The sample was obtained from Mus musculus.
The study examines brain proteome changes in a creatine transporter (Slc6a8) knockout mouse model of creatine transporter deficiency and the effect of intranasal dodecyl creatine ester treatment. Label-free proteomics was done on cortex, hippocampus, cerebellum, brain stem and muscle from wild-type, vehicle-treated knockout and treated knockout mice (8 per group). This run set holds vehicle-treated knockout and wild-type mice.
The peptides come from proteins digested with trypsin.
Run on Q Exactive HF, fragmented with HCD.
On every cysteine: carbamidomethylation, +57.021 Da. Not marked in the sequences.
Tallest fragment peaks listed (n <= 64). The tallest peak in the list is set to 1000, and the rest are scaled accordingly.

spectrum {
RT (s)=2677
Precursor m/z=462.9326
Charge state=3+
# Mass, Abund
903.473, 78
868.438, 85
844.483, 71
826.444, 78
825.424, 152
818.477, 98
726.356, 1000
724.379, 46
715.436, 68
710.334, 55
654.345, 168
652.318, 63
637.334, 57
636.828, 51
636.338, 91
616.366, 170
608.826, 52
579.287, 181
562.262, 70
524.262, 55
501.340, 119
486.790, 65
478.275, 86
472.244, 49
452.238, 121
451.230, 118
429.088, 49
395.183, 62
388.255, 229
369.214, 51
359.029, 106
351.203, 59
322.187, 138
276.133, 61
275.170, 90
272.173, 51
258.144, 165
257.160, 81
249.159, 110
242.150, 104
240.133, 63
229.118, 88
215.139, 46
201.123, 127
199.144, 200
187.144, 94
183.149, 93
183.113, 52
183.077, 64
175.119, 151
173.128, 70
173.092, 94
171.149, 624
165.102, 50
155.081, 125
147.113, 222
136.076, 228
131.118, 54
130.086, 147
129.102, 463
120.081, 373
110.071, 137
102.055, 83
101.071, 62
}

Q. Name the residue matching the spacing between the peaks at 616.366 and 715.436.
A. The interval measures 99.070 and matches valine (V), residue mass 99.068.

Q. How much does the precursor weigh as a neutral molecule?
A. With 1.00728 as the proton mass, (m/z − 1.00728) × 3 = 1385.776 Da.

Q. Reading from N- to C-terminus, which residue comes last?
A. Lysine, K.

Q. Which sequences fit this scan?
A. EATLKEVDILQK (prob. 99%)

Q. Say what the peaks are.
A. 101.071 -> immonium Q, 102.055 -> a1, 129.102 -> y1-18, 130.086 -> y1-17, 147.113 -> y1, 173.092 -> a2, 183.077 -> b2-18, 257.160 -> y2-18, 258.144 -> y2-17, 275.170 -> y2, 388.255 -> y3, 478.275 -> y8-17(2+), 486.790 -> y8(2+), 501.340 -> y4, 616.366 -> y5, 654.345 -> b6-18, 715.436 -> y6, 844.483 -> y7, 868.438 -> b8-18